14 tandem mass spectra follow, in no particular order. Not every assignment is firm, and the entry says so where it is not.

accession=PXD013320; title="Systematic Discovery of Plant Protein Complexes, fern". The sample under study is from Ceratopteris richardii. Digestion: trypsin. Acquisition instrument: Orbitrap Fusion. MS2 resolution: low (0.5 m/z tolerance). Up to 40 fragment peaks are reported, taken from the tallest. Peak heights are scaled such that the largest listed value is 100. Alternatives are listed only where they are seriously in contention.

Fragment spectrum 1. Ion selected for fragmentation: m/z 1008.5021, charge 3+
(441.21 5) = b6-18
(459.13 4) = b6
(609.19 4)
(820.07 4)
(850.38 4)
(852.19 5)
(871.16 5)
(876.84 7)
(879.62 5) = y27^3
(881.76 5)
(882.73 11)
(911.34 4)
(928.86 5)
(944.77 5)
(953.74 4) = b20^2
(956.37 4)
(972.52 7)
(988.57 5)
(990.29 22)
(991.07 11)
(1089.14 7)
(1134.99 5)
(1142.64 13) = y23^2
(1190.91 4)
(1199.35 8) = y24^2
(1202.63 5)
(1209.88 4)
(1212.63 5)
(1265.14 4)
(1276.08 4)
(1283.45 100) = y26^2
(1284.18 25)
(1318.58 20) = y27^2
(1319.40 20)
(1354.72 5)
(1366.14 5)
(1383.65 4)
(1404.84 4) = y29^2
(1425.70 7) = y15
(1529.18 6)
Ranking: {"SGATAAPALSSEQTPTKPPLPSGDASGVESGR": "90%"}
Mods: none
Error: +0.0 ppm
Intensity explained: 44%

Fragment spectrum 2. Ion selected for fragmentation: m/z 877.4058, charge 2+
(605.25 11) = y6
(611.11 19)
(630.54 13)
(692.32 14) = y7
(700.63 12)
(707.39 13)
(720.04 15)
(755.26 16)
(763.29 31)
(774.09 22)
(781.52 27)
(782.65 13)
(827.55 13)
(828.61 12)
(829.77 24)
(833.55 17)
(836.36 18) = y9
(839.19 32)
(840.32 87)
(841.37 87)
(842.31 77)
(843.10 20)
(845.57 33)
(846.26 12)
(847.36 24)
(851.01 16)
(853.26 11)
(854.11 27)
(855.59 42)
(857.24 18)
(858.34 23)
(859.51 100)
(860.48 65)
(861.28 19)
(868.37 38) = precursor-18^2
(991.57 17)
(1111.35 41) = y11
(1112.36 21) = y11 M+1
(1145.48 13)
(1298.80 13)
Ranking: {"LLETSVM[Oxidation]QGSSGDNSGR": "90%"}
Mods: oxidation on M7
Error: +1.3 ppm
Intensity explained: 13%

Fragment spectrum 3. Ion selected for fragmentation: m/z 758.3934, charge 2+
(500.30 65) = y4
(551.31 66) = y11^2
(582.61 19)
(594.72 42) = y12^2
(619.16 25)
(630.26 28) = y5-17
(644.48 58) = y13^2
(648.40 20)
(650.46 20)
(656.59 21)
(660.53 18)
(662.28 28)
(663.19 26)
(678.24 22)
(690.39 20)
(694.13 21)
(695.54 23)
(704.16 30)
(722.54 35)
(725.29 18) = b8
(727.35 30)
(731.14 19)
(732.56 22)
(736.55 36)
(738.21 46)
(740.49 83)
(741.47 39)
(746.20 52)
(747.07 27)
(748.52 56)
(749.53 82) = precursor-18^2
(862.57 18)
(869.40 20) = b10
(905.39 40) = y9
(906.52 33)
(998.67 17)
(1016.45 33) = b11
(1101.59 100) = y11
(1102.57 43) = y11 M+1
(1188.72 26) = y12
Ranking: {"VEVSPVGGSGFPIDR": "99%"}
Mods: none
Error: -0.4 ppm
Intensity explained: 43%

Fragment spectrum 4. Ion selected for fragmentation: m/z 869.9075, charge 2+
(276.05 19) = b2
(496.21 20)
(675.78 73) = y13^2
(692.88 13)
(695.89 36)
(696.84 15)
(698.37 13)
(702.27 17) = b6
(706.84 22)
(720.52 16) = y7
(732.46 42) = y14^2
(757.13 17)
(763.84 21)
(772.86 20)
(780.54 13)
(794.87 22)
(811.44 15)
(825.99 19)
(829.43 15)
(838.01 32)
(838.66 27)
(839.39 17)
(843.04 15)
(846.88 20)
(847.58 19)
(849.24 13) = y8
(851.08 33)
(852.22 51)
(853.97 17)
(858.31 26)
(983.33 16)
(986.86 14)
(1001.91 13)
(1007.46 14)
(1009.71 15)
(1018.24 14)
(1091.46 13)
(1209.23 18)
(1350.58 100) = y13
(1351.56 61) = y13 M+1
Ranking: {"FQIPESTSEAGM[Oxidation]NVGR": "90%"}
Mods: oxidation on M12
Error: +0.7 ppm
Intensity explained: 35%

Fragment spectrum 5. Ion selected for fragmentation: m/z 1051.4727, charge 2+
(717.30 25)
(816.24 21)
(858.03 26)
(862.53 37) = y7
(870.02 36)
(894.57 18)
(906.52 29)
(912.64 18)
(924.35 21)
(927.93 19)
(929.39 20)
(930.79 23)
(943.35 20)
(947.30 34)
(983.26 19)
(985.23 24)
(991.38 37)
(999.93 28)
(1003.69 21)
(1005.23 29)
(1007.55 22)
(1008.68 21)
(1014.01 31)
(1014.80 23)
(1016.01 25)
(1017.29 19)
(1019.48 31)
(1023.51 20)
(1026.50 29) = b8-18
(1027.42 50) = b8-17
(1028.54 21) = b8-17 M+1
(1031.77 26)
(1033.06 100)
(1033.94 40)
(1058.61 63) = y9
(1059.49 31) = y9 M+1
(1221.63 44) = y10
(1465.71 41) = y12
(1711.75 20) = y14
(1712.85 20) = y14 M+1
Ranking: {"NYIDMDEYPVTTELQDR": "90%"}
Mods: none
Error: -0.1 ppm
Intensity explained: 30%

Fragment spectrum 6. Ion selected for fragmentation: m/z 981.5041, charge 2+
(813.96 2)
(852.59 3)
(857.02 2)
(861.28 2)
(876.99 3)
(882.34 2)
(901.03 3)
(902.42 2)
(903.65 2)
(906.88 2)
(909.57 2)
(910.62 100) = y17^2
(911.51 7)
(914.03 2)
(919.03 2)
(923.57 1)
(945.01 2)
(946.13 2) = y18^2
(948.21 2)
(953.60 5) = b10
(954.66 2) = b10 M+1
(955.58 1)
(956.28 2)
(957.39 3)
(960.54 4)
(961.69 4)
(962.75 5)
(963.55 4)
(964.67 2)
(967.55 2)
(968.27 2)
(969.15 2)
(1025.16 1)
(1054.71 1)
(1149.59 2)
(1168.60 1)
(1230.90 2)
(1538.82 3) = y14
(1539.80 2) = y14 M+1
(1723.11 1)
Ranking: {"AAPPSPFGDIFSGPDLFVK": "90%"}
Mods: none
Error: +0.1 ppm
Intensity explained: 59%

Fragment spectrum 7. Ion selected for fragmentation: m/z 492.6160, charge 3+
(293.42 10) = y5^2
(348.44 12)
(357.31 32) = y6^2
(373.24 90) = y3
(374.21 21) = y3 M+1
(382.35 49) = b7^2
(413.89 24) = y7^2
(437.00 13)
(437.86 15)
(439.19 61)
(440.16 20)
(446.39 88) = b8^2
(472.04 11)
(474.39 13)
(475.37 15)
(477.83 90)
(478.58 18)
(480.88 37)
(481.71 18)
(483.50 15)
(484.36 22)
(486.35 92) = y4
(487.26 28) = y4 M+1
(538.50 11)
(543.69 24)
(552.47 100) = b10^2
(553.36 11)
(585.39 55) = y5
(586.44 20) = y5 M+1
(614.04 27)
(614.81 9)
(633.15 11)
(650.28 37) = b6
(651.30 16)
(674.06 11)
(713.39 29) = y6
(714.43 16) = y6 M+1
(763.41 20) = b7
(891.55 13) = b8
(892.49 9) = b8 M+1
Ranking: {"QHADVVIQVLPTR": "99%"}
Mods: none
Error: +0.4 ppm
Intensity explained: 60%

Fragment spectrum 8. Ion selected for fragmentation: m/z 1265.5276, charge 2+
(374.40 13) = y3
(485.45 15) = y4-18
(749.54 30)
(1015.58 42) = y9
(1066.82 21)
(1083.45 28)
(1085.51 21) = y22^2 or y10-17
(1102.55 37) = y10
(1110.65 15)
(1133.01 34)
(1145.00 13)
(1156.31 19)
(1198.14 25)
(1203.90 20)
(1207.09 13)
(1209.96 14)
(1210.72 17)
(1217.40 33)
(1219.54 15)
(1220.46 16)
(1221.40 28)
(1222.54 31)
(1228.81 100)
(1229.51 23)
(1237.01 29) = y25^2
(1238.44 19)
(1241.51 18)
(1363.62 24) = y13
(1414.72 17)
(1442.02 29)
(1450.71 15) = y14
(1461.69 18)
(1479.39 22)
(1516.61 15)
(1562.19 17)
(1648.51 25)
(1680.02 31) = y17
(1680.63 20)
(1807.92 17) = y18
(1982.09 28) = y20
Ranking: {"GSESTSSSQGGDSSSSSPQESAEAQR": "90%"}
Mods: none
Error: +2.8 ppm
Intensity explained: 28%

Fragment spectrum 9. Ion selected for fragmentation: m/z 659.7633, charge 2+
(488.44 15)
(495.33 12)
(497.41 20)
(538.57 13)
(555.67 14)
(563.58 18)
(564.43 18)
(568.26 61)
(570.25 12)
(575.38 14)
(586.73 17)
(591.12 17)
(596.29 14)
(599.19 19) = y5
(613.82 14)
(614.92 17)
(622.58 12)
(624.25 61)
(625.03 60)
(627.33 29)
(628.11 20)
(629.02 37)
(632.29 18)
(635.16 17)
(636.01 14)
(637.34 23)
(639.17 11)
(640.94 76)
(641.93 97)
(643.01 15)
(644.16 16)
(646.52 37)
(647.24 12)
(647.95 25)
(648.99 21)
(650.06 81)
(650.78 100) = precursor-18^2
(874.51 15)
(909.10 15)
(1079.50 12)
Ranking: {"GGNGDDGFSDYSK": "60%", "anything else": "40%"}

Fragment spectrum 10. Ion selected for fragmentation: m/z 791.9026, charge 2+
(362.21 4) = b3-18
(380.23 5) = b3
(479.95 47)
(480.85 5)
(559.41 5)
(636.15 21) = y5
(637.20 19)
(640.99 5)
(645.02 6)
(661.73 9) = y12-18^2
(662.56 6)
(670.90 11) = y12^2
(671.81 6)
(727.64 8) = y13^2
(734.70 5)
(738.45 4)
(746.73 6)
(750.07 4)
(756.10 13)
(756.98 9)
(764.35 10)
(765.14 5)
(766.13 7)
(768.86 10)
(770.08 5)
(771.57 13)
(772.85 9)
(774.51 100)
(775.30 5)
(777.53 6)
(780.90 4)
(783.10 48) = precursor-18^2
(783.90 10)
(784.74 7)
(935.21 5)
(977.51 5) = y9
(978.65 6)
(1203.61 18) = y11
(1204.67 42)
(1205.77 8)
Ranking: {"EIHPEGAVNAQVYR": "99%"}
Mods: none
Error: +0.4 ppm
Intensity explained: 25%

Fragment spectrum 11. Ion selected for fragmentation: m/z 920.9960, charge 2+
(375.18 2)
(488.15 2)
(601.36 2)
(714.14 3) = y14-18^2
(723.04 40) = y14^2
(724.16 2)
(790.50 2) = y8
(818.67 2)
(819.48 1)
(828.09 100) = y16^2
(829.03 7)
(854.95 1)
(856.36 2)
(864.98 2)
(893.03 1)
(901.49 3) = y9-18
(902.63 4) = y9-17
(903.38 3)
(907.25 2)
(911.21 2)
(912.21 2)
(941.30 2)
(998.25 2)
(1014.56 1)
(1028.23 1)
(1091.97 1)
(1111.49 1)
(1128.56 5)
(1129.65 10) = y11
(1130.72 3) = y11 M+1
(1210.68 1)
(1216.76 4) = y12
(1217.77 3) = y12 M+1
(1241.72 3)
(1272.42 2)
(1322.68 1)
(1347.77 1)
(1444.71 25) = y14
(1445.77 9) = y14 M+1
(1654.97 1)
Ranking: {"SVPLPMSPLESLASSAVR": "90%"}
Mods: none
Error: +0.5 ppm
Intensity explained: 79%

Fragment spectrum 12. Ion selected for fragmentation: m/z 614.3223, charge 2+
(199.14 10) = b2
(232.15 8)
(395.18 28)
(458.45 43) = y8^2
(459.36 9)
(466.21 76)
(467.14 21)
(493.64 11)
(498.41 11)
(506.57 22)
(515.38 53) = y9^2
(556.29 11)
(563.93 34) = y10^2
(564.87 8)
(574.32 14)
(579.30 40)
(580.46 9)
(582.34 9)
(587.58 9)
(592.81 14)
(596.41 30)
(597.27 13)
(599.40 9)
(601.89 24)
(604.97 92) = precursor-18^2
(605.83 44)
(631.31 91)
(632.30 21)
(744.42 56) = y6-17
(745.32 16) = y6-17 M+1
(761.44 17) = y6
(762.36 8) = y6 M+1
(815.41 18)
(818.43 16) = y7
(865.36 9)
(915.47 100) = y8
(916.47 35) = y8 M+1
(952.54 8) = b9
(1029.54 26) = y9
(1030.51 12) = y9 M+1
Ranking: {"TPNPGPQFIEK": "99%"}
Mods: none
Error: +0.4 ppm
Intensity explained: 48%

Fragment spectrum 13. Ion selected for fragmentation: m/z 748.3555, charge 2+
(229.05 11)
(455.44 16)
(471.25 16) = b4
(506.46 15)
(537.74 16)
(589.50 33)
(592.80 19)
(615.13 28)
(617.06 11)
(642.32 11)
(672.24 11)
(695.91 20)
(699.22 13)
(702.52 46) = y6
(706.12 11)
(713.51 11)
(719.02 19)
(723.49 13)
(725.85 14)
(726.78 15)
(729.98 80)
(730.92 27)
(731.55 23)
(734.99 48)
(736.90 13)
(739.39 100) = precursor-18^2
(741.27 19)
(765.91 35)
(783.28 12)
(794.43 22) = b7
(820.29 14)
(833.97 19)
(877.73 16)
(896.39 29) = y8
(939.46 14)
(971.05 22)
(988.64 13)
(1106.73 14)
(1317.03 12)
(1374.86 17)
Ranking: {"EEIVEGHPTAEER": "90%"}
Mods: none
Error: +0.9 ppm
Intensity explained: 24%

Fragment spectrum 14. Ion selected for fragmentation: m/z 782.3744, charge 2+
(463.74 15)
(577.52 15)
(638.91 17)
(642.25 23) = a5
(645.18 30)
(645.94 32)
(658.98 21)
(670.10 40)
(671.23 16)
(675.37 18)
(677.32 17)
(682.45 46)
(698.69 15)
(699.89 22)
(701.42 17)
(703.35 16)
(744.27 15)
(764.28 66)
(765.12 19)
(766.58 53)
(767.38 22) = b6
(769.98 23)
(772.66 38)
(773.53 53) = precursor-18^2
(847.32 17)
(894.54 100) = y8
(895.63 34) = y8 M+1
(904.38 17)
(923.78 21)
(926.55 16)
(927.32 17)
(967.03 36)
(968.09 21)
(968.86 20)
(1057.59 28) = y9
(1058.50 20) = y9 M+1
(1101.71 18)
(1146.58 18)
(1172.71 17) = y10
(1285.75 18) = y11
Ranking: {"YDLDYPVSGMLYK": "99%"}
Mods: none
Error: +1.0 ppm
Intensity explained: 30%